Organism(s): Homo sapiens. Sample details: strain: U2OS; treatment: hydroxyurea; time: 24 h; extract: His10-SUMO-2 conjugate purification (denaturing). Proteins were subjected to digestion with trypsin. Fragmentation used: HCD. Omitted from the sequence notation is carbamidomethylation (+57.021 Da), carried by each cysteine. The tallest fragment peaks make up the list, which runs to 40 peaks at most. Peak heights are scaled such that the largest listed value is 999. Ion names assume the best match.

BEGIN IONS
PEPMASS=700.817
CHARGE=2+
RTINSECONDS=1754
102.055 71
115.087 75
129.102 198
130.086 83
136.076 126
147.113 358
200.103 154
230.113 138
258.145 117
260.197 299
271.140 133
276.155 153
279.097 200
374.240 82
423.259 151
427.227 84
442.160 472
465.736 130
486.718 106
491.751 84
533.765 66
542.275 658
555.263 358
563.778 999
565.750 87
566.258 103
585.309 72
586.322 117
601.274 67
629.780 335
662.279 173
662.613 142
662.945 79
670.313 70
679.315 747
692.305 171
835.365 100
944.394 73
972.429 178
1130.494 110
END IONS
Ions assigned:
y1	147.113
y2	276.155
y7	835.365
y8	972.429
y8²⁺	486.718
y10	1130.494
y10²⁺	565.750
y11²⁺	601.274
y12²⁺	629.780
b2	200.103
b3	271.140
y1-H2O	129.102
y1-NH3	130.086
y2-H2O	258.145
a1	115.087
precursor-NH3²⁺	692.305
int(ASA)	230.113
E immonium	102.055
Best candidate: [Carbamyl]-VGASAHDDSLEEK (99%)
Molecular formula: C56H89N17O25
Calculated mass: 1399.6216 Da
Protein: Structure-specific endonuclease subunit SLX4 (SLX4, Q8IY92)
Protein positions: 279-291
Protein's organism: Homo sapiens